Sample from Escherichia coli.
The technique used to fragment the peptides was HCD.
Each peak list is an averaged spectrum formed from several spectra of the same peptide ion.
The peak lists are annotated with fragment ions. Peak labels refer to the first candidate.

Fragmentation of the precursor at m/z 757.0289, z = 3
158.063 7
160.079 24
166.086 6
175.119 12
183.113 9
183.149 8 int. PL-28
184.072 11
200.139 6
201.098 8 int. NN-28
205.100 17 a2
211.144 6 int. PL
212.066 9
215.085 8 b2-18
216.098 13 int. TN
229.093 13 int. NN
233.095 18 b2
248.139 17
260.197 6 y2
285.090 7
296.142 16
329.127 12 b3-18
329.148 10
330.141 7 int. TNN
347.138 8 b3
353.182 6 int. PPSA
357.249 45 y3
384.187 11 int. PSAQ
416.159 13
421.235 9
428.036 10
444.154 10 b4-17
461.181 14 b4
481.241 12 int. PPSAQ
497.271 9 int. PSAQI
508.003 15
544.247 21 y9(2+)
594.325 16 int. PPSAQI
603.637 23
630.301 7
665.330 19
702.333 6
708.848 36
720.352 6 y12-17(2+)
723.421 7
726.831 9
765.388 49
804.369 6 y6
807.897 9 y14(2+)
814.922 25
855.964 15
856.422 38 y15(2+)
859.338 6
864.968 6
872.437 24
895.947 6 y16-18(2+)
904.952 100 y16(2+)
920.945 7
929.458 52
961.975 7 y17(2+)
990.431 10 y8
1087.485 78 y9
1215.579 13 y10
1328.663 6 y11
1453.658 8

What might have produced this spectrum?
- MTNNPPSAQIKPGEY(ph)GFPLK, 99%